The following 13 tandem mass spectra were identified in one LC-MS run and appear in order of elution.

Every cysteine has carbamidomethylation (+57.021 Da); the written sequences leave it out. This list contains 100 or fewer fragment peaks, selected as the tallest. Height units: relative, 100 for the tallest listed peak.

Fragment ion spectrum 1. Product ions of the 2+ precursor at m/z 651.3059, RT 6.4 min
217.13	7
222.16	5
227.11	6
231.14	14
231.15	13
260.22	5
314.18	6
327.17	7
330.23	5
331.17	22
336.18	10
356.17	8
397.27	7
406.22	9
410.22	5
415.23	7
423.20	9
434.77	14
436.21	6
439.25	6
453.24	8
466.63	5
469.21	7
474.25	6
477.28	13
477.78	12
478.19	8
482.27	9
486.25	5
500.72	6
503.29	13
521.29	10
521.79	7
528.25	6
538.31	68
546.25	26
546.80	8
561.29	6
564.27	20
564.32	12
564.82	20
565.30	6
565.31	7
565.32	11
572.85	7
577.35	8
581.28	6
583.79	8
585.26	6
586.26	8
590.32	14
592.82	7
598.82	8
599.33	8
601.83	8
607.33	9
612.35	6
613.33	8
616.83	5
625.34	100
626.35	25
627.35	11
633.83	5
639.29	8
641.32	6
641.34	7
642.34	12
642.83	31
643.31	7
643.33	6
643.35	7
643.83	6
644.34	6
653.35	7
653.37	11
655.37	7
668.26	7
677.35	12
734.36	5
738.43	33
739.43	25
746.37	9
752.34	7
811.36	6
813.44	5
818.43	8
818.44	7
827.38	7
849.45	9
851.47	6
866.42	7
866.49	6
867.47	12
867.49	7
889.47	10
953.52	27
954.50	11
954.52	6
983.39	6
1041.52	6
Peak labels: 331.17: b4-H2O, 423.20: y3-H2O, 436.21: b5, 477.28: y8++, 538.31: y4, 546.25: b6-H2O, 564.27: b6, 607.33: y5-H2O, 625.34: y5, 626.35: y5 isotope, 642.34: precursor-H2O++, 677.35: b7, 738.43: y6, 746.37: b8-H2O, 849.45: y7-NH3, 866.42: y7, 953.52: y8, 954.50: y8 isotope
Candidate sequences: {"SSSSSQISPEHR": "99%"}
Monoisotopic mass: 1300.6008 Da; Bond coverage: 5 of 11; Protein match: Ubiquitin carboxyl-terminal hydrolase 13 (UBP13, P38187); Organism: Saccharomyces cerevisiae; Neutral mass: 1300.597 Da

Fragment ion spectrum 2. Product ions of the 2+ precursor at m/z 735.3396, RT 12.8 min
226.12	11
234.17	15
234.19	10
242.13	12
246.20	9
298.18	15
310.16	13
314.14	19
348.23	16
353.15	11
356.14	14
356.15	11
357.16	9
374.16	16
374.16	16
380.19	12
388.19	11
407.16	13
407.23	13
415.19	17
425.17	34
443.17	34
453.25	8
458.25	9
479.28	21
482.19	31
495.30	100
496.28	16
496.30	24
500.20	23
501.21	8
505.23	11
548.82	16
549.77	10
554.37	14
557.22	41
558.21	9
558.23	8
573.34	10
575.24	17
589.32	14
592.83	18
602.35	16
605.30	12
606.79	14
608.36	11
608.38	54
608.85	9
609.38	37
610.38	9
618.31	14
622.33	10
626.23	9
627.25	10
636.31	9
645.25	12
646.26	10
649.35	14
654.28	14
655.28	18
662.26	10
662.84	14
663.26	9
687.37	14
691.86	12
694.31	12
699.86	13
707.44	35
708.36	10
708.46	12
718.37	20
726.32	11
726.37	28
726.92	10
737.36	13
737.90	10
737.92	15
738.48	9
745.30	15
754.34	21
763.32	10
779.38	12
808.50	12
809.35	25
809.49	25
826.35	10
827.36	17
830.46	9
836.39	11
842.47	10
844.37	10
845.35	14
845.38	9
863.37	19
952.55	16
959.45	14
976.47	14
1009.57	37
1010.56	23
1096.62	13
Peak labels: 234.17: y2, 348.23: y3, 356.14: b3-H2O, 374.16: b3, 443.17: b4-H2O, 495.30: y4, 496.28: y4 isotope, 500.20: b5-H2O, 501.21: b5-H2O isotope, 557.22: b6-H2O, 558.21: b6-H2O isotope, 575.24: b6, 608.38: y5, 662.26: b7, 707.44: y6, 708.36: y6 isotope, 726.37: precursor-H2O++, 745.30: b8-H2O, 763.32: b8, 808.50: y7, 844.37: b9-H2O, 952.55: y9, 1009.57: y10, 1010.56: y10 isotope, 1096.62: y11
Candidate sequences: {"EEDSGGSTVIFNSK": "99%"}
Monoisotopic mass: 1468.6682 Da; Bond coverage: 10 of 13; Protein match: Recyclin-1 (RCY1, P39531); Organism: Saccharomyces cerevisiae; Neutral mass: 1468.665 Da

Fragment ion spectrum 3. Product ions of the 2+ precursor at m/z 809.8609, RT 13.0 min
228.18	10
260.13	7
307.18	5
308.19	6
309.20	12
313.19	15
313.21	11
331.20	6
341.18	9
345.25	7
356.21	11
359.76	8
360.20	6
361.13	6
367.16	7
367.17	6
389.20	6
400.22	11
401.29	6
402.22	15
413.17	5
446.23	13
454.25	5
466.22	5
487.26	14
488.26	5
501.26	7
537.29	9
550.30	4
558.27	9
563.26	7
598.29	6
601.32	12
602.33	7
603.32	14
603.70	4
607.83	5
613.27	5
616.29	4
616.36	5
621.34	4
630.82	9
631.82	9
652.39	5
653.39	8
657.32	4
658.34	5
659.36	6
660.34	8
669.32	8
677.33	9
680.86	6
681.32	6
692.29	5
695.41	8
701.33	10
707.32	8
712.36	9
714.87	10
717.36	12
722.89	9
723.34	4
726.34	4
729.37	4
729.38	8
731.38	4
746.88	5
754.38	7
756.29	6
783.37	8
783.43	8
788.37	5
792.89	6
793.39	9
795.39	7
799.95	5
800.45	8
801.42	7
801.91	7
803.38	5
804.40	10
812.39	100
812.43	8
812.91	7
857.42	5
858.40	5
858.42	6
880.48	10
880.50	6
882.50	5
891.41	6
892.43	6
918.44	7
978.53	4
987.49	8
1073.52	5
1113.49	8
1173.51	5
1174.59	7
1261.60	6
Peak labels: 260.13: b3, 307.18: y2, 331.20: a4, 341.18: b4-H2O, 446.23: b5, 454.25: y3, 601.32: y4, 616.36: b7-H2O, 630.82: y10++, 712.36: y5-NH3, 729.38: y5, 857.42: y6, 1173.51: y9
Candidate sequences: {"GDSVSTSQQQFFCK": "90%"}
Monoisotopic mass: 1617.7093 Da; Bond coverage: 8 of 13; Protein match: Transcriptional repressor XBP1 (XBP1, P40489); Organism: Saccharomyces cerevisiae; Neutral mass: 1617.707 Da

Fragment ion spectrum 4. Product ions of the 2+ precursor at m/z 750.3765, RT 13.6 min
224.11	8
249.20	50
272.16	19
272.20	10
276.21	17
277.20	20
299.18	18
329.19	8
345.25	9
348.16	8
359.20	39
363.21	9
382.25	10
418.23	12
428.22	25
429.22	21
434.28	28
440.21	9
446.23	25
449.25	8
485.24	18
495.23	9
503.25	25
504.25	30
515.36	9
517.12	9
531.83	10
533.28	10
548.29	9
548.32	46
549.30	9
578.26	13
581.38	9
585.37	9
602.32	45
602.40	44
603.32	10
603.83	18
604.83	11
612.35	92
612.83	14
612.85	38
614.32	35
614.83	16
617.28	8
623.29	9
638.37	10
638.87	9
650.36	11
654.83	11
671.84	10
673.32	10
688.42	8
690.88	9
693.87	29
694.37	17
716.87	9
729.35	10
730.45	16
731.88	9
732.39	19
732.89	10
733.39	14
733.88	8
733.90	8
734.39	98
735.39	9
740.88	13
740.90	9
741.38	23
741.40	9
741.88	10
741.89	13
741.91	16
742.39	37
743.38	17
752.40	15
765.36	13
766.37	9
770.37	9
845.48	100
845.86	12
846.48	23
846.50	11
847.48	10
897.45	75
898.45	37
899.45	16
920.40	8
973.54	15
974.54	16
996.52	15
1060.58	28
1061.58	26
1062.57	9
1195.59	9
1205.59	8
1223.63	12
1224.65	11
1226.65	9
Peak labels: 249.20: a2, 277.20: b2, 440.21: b3, 515.36: y4, 585.37: y5-NH3, 602.32: y5, 612.35: y10++, 638.37: b5-NH3, 693.87: y11++, 730.45: y6, 741.38: precursor-H2O++, 752.40: b6-H2O, 770.37: b6, 845.48: y7, 973.54: y8, 1060.58: y9, 1195.59: b10-NH3, 1205.59: y10-H2O, 1223.63: y10, 1224.65: y10 isotope
Candidate sequences: {"LYYSQDQSNIIR": "99%"}
Monoisotopic mass: 1498.7416 Da; Bond coverage: 8 of 11; Protein match: Chromatin structure-remodeling complex subunit RSC1 (RSC1, P53236); Organism: Saccharomyces cerevisiae; Neutral mass: 1498.738 Da

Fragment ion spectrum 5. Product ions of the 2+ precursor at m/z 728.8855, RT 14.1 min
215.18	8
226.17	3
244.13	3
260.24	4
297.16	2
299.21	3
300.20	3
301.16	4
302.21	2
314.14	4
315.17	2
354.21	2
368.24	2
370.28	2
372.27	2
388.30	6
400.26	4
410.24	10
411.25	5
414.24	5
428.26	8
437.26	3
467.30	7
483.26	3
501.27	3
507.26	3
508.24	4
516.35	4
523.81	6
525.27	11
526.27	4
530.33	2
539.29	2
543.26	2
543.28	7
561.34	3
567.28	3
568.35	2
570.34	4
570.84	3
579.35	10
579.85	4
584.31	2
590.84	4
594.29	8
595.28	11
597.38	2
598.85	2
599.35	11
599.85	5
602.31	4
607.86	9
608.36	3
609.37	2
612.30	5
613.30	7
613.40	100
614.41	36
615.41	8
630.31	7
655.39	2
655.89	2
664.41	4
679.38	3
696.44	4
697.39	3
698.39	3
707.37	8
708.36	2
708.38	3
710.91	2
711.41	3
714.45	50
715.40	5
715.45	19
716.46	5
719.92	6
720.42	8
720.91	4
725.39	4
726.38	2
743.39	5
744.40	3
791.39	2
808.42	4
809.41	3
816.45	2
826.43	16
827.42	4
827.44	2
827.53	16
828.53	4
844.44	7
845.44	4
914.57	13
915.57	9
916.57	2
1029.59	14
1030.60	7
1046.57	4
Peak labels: 260.24: y2, 301.16: b2, 370.28: y3-H2O, 388.30: y3, 567.28: b4-H2O, 599.35: b9++, 613.40: y5-NH3, 614.41: y5-NH3 isotope, 630.31: y5, 714.45: b5, 715.40: b5 isotope, 743.39: y6
Candidate sequences: {"[Acetyl]-EEQREILEQLK": "95%"}
Monoisotopic mass: 1455.7569 Da; Bond coverage: 5 of 10; Protein match: Vacuolar aminopeptidase 1 (APE1, P14904); Organism: Saccharomyces cerevisiae; Neutral mass: 1455.756 Da

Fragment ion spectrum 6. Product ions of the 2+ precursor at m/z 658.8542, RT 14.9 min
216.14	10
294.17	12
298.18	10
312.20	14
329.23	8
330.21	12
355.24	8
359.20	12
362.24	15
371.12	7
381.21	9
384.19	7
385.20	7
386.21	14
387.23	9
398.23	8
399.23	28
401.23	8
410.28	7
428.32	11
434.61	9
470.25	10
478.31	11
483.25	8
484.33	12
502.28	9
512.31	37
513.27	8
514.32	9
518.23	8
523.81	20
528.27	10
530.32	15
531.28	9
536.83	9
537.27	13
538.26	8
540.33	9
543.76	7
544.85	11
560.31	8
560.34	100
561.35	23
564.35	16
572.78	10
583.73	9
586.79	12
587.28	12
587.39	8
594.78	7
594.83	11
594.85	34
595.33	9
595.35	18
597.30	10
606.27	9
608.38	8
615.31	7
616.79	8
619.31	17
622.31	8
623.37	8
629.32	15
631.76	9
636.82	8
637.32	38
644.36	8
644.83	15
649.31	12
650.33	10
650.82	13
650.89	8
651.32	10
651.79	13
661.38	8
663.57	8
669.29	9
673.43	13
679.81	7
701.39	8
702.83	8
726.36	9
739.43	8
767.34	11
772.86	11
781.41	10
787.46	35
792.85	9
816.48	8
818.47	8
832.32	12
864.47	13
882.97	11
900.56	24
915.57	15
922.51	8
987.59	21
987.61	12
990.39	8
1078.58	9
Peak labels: 312.20: b3-H2O, 330.21: b3, 362.24: y3, 399.23: b4-H2O, 502.28: a5, 512.31: b5-H2O, 513.27: b5-H2O isotope, 530.32: b5, 544.85: y10++, 560.34: y5, 561.35: y5 isotope, 644.36: b6, 673.43: y6, 739.43: b7-H2O, 787.46: y7, 900.56: y8, 987.59: y9
Candidate sequences: {"LDTSINLPTNTK": "99%"}
Monoisotopic mass: 1315.6983 Da; Bond coverage: 7 of 11; Protein match: Chromatin structure-remodeling complex protein RSC6 (RSC6, P25632); Organism: Saccharomyces cerevisiae; Neutral mass: 1315.694 Da

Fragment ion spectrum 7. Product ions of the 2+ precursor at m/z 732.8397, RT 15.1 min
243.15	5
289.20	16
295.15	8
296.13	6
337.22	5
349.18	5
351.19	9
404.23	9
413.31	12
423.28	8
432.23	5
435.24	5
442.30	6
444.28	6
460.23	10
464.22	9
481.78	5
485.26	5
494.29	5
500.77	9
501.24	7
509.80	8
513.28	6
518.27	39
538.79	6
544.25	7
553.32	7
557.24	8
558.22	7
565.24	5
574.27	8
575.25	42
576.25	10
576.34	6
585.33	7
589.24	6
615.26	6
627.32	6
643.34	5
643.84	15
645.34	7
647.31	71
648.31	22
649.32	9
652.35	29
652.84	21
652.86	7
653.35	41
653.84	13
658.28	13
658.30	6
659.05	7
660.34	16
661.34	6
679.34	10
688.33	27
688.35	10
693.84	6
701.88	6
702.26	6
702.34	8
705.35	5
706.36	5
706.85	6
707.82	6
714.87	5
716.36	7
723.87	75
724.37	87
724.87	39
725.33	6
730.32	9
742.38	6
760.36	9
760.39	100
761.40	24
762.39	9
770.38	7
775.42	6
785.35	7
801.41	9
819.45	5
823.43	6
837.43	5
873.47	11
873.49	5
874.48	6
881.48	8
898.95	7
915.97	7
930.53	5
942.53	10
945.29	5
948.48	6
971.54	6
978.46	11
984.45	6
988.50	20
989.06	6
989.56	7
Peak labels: 243.15: b2, 289.20: y2, 404.23: y3, 460.23: b4-NH3, 501.24: y4-NH3, 518.27: y4, 574.27: b5-H2O, 575.25: b5-NH3, 576.25: b5-NH3 isotope, 647.31: y5, 648.31: y5 isotope, 688.33: b6-NH3, 705.35: b6, 723.87: precursor-H2O++, 742.38: y6-H2O, 760.39: y6, 761.40: y6 isotope, 801.41: b7-NH3, 873.47: y7, 930.53: b8-NH3, 988.50: y8
Candidate sequences: {"QNSFDIIENDNR": "99%"}
Monoisotopic mass: 1463.6641 Da; Bond coverage: 8 of 11; Protein match: Uncharacterized protein ANR2 (ANR2, P36090); Organism: Saccharomyces cerevisiae; Neutral mass: 1463.665 Da

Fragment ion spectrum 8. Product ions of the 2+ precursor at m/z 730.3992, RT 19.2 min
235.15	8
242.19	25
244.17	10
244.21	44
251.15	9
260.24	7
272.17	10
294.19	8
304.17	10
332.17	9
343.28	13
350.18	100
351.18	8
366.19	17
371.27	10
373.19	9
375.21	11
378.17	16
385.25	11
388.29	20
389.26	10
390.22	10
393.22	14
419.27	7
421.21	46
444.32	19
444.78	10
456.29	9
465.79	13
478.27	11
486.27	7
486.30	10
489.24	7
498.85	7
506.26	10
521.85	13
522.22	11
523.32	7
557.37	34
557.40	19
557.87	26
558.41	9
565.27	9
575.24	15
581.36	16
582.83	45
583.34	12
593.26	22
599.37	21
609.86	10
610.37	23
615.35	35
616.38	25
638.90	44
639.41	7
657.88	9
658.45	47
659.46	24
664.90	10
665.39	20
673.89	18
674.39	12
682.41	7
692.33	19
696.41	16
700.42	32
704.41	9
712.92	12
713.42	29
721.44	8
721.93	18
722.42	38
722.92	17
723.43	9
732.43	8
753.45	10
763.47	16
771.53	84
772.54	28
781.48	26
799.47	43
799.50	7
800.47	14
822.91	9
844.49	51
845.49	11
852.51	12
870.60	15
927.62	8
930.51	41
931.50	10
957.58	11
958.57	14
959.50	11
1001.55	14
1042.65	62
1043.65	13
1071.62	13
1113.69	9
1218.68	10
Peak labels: 242.19: b2, 260.24: y2, 371.27: b3-H2O or y3-NH3, 388.29: y3, 389.26: b3, 486.30: b4-NH3, 599.37: b5-NH3 or y5-NH3, 609.86: y10++, 616.38: b5 or y5, 673.89: y11++, 713.42: b6-NH3 or y6-NH3, 721.44: precursor-H2O++, 844.49: y7, 845.49: y7 isotope, 957.58: y8, 1071.62: y9, 1218.68: y10
Candidate sequences: {"LQFNLNNDIQLK": "90%"}
Monoisotopic mass: 1458.7831 Da; Bond coverage: 7 of 11; Protein match: PtdIns3K complex I subunit atg38 (ATG38, Q05789); Organism: Saccharomyces cerevisiae; Neutral mass: 1458.784 Da

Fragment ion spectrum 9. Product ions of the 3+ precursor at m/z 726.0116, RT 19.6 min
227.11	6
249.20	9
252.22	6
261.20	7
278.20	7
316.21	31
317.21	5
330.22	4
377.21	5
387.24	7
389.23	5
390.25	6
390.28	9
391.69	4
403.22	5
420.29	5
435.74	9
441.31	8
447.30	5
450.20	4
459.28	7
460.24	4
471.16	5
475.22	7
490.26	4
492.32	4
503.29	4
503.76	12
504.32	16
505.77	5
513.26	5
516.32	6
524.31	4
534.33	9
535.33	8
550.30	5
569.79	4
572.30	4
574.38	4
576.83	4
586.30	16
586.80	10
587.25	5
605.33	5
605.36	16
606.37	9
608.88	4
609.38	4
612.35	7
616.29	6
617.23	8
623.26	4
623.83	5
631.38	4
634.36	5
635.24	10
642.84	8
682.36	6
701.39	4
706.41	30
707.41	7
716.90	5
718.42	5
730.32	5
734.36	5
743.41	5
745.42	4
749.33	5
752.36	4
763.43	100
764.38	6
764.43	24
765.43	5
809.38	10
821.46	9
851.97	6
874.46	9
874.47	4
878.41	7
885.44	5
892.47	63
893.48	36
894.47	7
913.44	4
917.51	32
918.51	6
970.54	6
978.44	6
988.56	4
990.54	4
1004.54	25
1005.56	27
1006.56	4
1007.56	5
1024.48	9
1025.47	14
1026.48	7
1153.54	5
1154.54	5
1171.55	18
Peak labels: 249.20: a2, 389.23: y3, 390.28: b3, 503.29: y9++, 504.32: y4, 550.30: b4, 576.83: y10++, 586.30: b10++, 605.36: y5, 706.41: y6, 734.36: b6-H2O, 745.42: y7-H2O, 752.36: b6, 763.43: y7, 764.38: y7 isotope, 809.38: b7, 874.46: y8-H2O, 878.41: b8-H2O, 892.47: y8, 893.48: y8 isotope, 1005.56: y9, 1006.56: y9 isotope, 1024.48: b9, 1153.54: b10-H2O, 1171.55: b10
Candidate sequences: {"IYLCDSGSQFLEGTTDITR": "99%"}
Monoisotopic mass: 2175.0154 Da; Bond coverage: 12 of 18; Protein match: Putative Xaa-Pro aminopeptidase FRA1 (FRA1, Q07825); Organism: Saccharomyces cerevisiae; Neutral mass: 2175.013 Da

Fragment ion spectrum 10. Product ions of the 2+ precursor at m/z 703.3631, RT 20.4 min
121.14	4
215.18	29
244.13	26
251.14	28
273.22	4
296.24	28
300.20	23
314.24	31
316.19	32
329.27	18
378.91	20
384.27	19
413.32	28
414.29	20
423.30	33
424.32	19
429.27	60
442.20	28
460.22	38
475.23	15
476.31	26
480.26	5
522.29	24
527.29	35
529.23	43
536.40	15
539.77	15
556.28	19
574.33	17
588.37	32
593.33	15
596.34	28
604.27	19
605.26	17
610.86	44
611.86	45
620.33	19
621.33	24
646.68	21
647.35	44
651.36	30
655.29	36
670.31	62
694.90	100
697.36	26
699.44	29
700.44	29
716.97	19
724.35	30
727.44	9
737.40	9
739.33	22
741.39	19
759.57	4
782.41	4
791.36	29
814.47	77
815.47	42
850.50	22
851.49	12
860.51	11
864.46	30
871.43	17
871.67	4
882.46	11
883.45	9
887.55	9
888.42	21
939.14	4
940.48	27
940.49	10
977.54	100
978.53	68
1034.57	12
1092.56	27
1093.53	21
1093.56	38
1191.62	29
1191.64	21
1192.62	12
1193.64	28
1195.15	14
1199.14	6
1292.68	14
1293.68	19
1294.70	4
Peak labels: 215.18: b2, 296.24: b3-H2O, 314.24: b3, 423.30: y3, 429.27: b4, 480.26: y7-H2O++, 536.40: y4, 574.33: b5-H2O, 596.34: y9++, 699.44: y5, 814.47: y6, 815.47: y6 isotope, 977.54: y7, 978.53: y7 isotope, 1092.56: y8, 1093.53: y8 isotope, 1191.62: y9, 1292.68: y10
Candidate sequences: {"LTVDYDYLLYK": "99%"}
Monoisotopic mass: 1404.7177 Da; Bond coverage: 8 of 10; Protein match: Biogenesis of lysosome-related organelles complex 1 subunit CNL1 (CNL1, Q06333); Organism: Saccharomyces cerevisiae; Neutral mass: 1404.712 Da

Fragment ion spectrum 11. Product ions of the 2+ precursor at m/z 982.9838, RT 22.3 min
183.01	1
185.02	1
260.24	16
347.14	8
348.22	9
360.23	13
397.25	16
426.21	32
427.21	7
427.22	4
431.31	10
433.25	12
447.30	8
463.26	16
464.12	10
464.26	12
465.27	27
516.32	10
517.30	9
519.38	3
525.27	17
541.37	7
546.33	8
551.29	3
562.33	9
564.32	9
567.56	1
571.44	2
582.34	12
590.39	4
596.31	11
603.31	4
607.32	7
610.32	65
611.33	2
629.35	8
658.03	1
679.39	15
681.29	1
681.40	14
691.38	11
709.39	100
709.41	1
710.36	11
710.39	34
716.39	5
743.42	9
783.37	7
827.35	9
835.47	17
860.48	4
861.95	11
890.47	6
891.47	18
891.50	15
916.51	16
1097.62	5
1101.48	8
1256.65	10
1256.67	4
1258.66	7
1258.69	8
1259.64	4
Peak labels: 260.24: y2, 348.22: b3, 463.26: b4, 541.37: y5-H2O, 582.34: a5, 610.32: b5, 611.33: b5 isotope, 681.40: a6, 691.38: b6-H2O, 709.39: b6, 916.51: y8, 1256.65: y11, 1258.69: b11-NH3, 1259.64: b11-NH3 isotope
Candidate sequences: {"ALYDFVPENPEMEVALK": "90%"}
Monoisotopic mass: 1963.9601 Da; Bond coverage: 6 of 16; Protein match: Peroxisomal membrane protein PEX13 (PEX13, P80667); Organism: Saccharomyces cerevisiae; Neutral mass: 1963.953 Da

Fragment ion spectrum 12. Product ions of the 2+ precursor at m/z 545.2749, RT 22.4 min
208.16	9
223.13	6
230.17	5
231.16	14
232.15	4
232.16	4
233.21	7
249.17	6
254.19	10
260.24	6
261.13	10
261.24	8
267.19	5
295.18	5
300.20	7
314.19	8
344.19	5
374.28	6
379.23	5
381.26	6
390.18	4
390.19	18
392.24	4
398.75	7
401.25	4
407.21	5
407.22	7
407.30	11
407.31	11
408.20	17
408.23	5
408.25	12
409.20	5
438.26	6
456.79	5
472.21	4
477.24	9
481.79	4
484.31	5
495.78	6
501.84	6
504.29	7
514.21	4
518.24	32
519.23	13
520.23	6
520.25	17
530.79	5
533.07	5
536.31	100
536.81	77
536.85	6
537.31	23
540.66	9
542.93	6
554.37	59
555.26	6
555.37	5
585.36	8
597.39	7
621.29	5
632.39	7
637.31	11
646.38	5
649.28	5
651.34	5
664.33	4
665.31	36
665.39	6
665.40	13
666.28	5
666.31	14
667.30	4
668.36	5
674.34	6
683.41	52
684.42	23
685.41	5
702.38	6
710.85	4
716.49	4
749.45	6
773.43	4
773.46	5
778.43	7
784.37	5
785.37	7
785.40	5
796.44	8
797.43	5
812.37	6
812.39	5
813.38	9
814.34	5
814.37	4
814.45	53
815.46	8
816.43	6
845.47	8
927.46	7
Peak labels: 260.24: y2, 379.23: a3, 390.19: b3-NH3, 407.21: b3, 518.24: b4-H2O, 554.37: y4, 555.26: y4 isotope, 665.31: b5-H2O, 683.41: y5, 684.42: y5 isotope, 796.44: y6-H2O, 812.37: b6-H2O, 813.38: b6-NH3, 814.34: b6-NH3 isotope, 814.45: y6, 815.46: y6 isotope
Candidate sequences: {"QFMEFFIK": "99%"}
Monoisotopic mass: 1088.5365 Da; Bond coverage: 4 of 7; Protein match: Protein transport protein SEC39 (SEC39, Q12745); Organism: Saccharomyces cerevisiae; Neutral mass: 1088.535 Da

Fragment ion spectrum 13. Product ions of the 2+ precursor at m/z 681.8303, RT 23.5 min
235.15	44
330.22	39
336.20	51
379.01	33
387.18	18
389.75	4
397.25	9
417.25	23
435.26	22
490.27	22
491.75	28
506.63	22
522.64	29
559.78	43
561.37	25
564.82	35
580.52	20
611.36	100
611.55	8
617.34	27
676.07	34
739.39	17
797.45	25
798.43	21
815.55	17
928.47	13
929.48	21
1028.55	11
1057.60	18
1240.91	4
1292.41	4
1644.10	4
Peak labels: 235.15: b2, 336.20: b3, 417.25: b4-H2O, 435.26: b4, 564.82: y9++, 611.36: y5, 797.45: y6, 928.47: y7
Candidate sequences: {"SFTVMWPGFYK": "99%"}
Monoisotopic mass: 1361.6478 Da; Bond coverage: 5 of 10; Protein match: Vacuolar fusion protein CCZ1 (CCZ1, P38273); Organism: Saccharomyces cerevisiae; Neutral mass: 1361.646 Da

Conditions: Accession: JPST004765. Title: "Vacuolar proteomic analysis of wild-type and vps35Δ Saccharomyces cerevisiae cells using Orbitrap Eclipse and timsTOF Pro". Sample species: Saccharomyces cerevisiae. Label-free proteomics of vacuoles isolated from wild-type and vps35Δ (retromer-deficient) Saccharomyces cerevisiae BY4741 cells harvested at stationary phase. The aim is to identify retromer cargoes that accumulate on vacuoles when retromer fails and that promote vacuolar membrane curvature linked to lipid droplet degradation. Sample details: strain: BY4741; material: isolated vacuoles; genotype: vps35 deletion; time: stationary phase. The protease used was trypsin. Fragment tolerance: 0.5 m/z.